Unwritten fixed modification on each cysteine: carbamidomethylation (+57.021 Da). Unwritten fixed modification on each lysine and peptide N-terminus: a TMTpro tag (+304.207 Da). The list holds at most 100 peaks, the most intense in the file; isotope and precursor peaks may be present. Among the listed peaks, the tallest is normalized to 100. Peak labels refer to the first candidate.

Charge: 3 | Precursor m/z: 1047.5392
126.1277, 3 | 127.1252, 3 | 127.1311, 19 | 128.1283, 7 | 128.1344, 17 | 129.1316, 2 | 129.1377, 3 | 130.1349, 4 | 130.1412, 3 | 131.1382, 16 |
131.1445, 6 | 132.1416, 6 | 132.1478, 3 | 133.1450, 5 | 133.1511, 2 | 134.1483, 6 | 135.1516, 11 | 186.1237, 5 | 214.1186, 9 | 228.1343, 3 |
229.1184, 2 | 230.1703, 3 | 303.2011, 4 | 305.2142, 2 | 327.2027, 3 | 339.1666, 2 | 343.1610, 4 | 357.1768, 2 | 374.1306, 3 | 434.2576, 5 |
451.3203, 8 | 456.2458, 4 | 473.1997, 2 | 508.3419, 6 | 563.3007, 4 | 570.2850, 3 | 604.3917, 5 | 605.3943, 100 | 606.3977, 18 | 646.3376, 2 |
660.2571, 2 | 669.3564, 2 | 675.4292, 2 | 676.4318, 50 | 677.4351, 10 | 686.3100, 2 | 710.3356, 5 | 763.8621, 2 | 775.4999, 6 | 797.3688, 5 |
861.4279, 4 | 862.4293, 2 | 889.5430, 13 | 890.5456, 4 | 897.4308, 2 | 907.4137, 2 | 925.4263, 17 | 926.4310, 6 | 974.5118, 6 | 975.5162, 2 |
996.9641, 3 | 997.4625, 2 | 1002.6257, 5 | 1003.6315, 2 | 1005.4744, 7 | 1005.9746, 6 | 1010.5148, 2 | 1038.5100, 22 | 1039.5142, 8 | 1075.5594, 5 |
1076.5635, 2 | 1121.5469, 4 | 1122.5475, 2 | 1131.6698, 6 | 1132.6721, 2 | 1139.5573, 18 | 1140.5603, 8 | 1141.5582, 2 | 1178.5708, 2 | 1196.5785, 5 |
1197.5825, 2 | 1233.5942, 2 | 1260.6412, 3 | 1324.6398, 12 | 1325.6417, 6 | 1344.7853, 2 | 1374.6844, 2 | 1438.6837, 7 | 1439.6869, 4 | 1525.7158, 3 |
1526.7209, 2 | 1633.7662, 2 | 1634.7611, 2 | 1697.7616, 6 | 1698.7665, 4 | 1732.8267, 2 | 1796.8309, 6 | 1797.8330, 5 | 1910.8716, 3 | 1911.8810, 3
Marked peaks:
- y3, 605.39
- y4, 676.43
- b6, 1038.51
- tag reporter, 127.13
- b7, 1139.56
- y3 isotope, 606.40
- tag reporter, 128.13
- b5, 925.43
- tag reporter, 131.14
- y6, 889.54
- b9, 1324.64
- tag reporter, 135.15
- y4 isotope, 677.44
- int(VN), 214.12
- b6 isotope, 1039.51
- y1, 451.32
- b7 isotope, 1140.56
- tag reporter, 128.13
- b10, 1438.68
- b9 isotope, 1325.64
- y5, 775.50
- y2, 508.34
- tag reporter, 132.14
- tag reporter, 134.15
- b13, 1697.76
- b5 isotope, 926.43
- b14, 1796.83
- y8, 1131.67
- b6-CH4SO, 974.51
- tag reporter, 131.14
- b1, 434.26
- b8, 1196.58
- int(VN-CO), 186.12
- y7, 1002.63
- tag reporter, 133.15
- b3, 710.34
- b4, 797.37
- b7-CH4SO, 1075.56
- b14 isotope, 1797.83
- b2, 563.30
- b5-CH4SO, 861.43
- b7-H2O, 1121.55
- int(NVE), 343.16
- tag reporter, 130.13
- y6 isotope, 890.55
- int(NVEI), 456.25
- b10 isotope, 1439.69
- y3 2+, 303.20
- b13 isotope, 1698.77
- tag reporter, 129.14
- tag reporter, 130.14
- tag reporter, 132.15
- b11, 1525.72
- int(IN), 228.13
- tag reporter, 126.13
- int(NSGD), 374.13
- b9-CH4SO, 1260.64
- b15 isotope, 1911.88
- int(INV), 327.20
- tag reporter, 127.13
- b15, 1910.87
- b11 isotope, 1526.72
- b13-CH4SO, 1633.77
- tag reporter, 129.13
- b8 isotope, 1197.58
- a5, 897.43
- b5-H2O, 907.41
- int(EIN), 357.18
- y7 isotope, 1003.63
- b6-CH4SO isotope, 975.52
- tag reporter, 133.15
- intact tag, 305.21
- b10-CH4SO, 1374.68
- b7-CH4SO isotope, 1076.56
- b7-H2O isotope, 1122.55
- y8 isotope, 1132.67
- int(VE), 229.12
- b3-CH4SO, 646.34
- b14-CH4SO, 1732.83
- b7 2nd isotope, 1141.56
- b13-CH4SO isotope, 1634.76
- int(EIN-H2O), 339.17
- b5-CH4SO isotope, 862.43
- y10, 1344.79
- a6, 1010.51
- b8-H2O, 1178.57
Proposed peptide: EEM[+15.9949]SQLTGQNSGDVNVEINVAPGK
Confidence in the match: very strong
Alternative assignments: none
Calculated mass: 3139.5953 Da
Bond coverage: 22 of 23
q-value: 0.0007
Source protein: Keratin, type I cytoskeletal 9 (KRT9, P35527)
Residues: 294-317
Taxon: Homo sapiens

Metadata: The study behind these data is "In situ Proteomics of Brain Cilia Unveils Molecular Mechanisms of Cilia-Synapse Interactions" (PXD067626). This one is from Mus musculus. Sample conditions: extract: streptavidin-enriched biotinylated proteins; fraction: fraction 4. Protease: trypsin. Tandem mass spectra were obtained by HCD.